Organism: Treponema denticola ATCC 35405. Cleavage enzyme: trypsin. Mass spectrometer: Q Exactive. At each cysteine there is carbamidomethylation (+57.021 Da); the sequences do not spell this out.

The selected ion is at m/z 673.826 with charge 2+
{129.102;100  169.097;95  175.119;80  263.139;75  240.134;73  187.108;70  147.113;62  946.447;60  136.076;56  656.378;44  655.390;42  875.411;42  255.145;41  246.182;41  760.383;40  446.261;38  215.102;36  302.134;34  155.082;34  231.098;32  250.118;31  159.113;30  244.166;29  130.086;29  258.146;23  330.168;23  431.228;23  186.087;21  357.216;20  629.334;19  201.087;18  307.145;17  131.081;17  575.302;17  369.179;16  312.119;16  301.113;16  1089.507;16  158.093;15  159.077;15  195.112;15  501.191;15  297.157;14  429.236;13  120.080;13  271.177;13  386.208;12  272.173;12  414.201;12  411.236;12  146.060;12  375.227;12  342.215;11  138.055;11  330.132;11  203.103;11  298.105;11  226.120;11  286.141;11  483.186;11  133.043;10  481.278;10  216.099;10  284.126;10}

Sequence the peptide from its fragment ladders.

The precursor's neutral mass is 1345.637 Da, given m/z 673.826 and charge 2+.

Stepping through the y ions from the C-terminus, beginning from water plus a proton (19.018):
y1 147.113: +128.095 = K
y2 246.182: +99.069 = V
y3 375.227: +129.045 = E
y4 446.261: +71.034 = A
y5 575.302: +129.041 = E
y7 760.383: +185.081 = possibly A + N, or G + Q
y8 875.411: +115.028 = D
y9 946.447: +71.036 = A
y10 1089.507: +143.060 = E(+14.02)
Difference between MH+ and the last y ion: 257.14 = possibly E + K, or R + T

Series: b; read from: N-terminus; start: a proton (1.007):
b2 187.108: +186.101 = possibly S + V
b3 258.146: +71.038 = A

That gives <186.101>AE(+14.02)AD<185.081>EAEVK; these steps do not settle the rest.

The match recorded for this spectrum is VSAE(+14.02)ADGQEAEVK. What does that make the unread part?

- VS: calculated 186.100, observed 186.101
- GQ: calculated 185.080, observed 185.081
Whole peptide: calculated 1345.636 Da, measured 1345.637.

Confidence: highly likely, 90%
Fragment assignments: 129.102 is y1-H2O; 130.086 is y1-NH3; 147.113 is y1; 159.113 is a2; 169.097 is b2-H2O; 187.108 is b2; 240.134 is b3-H2O; 246.182 is y2; 258.146 is b3; 284.126 is int SAE(+14.02)-H2O; 286.141 is int AE(+14.02)A; 301.113 is int DGQ; 302.134 is int SAE(+14.02); 312.119 is int E(+14.02)AD-H2O; 330.132 is int E(+14.02)AD; 357.216 is y3-H2O; 375.227 is y3; 429.236 is y4-NH3; 446.261 is y4; 575.302 is y5; 760.383 is y7; 875.411 is y8; 946.447 is y9; 1089.507 is y10